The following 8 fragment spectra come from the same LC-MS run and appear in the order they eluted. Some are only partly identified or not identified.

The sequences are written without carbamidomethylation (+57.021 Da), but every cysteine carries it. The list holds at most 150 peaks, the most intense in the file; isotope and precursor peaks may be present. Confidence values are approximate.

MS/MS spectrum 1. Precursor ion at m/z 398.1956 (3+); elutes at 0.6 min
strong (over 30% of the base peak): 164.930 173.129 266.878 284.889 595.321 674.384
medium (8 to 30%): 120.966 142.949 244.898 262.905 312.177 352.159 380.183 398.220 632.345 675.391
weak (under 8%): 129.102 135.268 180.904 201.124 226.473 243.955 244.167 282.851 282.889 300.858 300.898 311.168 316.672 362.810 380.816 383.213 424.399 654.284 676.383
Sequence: none found

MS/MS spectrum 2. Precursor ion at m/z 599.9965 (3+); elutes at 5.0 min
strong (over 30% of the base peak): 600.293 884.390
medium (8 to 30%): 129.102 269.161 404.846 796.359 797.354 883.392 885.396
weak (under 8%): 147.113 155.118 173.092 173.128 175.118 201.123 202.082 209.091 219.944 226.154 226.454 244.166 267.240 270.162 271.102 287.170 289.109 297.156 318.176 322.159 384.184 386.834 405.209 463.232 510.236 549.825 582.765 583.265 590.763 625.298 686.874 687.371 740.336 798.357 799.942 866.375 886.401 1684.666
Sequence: no confident match
Part of the spectrum fits: GGSISGGGYGSGGGK, 2+, precursor 599.28. Ions: y1 (147.11), b3 (202.08), y4 (318.18), y5 (405.21), y7 (625.30), y10 (796.36), y11 (883.39)

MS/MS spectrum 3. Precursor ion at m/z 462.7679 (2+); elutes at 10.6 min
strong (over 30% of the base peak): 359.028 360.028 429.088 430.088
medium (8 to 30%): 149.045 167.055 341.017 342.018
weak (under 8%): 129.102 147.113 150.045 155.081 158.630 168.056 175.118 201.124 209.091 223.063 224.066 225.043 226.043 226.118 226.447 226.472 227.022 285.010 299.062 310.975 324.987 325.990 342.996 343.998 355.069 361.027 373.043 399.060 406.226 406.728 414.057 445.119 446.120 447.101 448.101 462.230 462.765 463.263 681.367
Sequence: unassigned

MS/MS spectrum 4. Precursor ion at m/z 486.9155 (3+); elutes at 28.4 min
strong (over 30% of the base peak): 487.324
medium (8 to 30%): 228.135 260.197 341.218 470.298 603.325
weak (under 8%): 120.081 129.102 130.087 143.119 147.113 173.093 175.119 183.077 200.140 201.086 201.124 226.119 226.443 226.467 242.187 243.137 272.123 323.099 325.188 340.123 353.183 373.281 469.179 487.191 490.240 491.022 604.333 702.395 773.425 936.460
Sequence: unknown

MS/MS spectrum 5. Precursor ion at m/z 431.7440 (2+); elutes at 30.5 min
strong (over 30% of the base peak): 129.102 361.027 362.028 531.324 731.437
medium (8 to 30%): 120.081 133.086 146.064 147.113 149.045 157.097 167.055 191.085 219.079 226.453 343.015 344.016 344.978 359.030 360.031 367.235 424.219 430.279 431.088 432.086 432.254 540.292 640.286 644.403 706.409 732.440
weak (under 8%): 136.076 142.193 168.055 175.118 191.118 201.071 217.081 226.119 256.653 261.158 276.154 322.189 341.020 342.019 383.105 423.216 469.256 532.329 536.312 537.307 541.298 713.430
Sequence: no peptide assigned

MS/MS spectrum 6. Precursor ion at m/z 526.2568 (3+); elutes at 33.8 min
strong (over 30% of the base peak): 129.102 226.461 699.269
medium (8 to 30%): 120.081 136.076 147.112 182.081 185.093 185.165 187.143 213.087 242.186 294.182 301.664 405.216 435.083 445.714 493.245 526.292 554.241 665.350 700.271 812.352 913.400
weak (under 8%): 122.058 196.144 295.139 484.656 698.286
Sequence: unassigned

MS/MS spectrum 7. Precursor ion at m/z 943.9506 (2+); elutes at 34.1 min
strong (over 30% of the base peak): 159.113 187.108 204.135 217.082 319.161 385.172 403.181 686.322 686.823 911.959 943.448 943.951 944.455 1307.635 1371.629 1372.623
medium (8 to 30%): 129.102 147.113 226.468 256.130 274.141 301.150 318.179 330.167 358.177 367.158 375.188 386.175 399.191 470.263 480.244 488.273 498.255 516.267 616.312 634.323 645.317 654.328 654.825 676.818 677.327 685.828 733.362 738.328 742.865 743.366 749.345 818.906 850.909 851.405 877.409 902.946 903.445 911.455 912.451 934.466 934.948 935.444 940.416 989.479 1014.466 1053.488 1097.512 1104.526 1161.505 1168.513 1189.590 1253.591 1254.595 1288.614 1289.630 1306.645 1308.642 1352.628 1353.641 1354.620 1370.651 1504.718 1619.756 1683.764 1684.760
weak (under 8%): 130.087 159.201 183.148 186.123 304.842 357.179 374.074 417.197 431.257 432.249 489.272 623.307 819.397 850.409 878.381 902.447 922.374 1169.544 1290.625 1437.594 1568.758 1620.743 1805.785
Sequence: not identified

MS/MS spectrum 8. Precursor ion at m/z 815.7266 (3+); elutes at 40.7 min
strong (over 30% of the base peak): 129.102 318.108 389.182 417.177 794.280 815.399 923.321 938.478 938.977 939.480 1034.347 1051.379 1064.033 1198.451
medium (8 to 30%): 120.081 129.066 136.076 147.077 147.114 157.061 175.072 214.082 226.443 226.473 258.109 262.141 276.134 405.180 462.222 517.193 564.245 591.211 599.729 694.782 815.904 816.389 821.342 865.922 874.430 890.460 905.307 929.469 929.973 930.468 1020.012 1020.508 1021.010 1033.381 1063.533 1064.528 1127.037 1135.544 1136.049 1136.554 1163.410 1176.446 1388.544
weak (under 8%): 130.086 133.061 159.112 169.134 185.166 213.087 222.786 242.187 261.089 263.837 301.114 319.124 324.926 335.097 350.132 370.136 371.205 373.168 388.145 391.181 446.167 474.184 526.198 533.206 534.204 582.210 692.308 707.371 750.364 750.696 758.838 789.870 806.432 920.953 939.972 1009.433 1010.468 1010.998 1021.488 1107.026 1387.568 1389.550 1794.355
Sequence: not identified

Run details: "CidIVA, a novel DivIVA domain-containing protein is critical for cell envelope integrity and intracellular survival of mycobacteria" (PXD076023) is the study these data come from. The sample: organism: Mycobacterium smegmatis; material: cell lysate immunoprecipitate; treatment: anti-FLAG pull-down; time: 12 h growth. Proteolytic enzyme: trypsin. The instrument in this experiment was orbitrap; ions were fragmented by HCD.